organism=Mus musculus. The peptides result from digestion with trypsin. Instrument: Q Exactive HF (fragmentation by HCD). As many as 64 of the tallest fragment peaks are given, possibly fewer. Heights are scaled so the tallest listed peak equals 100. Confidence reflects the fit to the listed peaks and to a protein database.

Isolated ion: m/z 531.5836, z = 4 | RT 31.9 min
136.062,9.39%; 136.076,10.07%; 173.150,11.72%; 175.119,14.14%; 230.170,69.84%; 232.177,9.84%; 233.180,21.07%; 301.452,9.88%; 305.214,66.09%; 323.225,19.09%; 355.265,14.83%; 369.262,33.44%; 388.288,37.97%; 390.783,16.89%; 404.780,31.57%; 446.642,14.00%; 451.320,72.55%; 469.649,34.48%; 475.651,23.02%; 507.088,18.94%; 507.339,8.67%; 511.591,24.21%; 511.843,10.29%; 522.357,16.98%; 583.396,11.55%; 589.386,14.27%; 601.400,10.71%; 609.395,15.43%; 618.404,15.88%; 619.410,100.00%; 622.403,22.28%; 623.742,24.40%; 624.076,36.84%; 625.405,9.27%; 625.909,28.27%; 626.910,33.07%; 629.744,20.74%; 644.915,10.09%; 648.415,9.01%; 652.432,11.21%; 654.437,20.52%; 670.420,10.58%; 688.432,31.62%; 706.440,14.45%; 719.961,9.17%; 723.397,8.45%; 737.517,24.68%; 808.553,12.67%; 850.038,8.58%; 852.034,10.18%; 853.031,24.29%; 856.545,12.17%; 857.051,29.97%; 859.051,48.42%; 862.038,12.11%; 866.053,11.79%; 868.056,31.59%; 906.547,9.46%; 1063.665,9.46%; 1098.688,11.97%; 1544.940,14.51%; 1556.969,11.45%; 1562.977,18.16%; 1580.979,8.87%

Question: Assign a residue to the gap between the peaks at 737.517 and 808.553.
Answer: That is a gap of 71.036, so it matches alanine (A) (residue mass 71.037).

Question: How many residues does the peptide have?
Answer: 8 residues long.

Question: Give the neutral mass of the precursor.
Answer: 2122.305 Da. Working: subtract the proton mass 1.00728 from the m/z, then multiply by 4.

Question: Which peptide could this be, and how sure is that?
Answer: [TMTpro]-K[TMTpro]APK[TMTpro]S[Phospho]PAK[TMTpro], probability 99%

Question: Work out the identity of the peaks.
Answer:
| m/z | ion |
|---|---|
| 305.214 | intact tag |
| 369.262 | b1^2 |
| 404.780 | b2^2 |
| 446.642 | b4^3 |
| 451.320 | y1 |
| 507.088 | precursor-98^4 |
| 507.339 | precursor-98^4 M+1 |
| 522.357 | y2 |
| 601.400 | y3-18 |
| 609.395 | y6-98^2 |
| 619.410 | y3 |
| 644.915 | y7-98^2 |
| 688.432 | y4-98 |
| 737.517 | b1 |
| 808.553 | b2 |

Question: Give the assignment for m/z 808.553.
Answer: The peak at m/z 808.553 is b2: the first 2 residues (KA), charge 1+.

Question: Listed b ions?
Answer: b1, b2 and b4.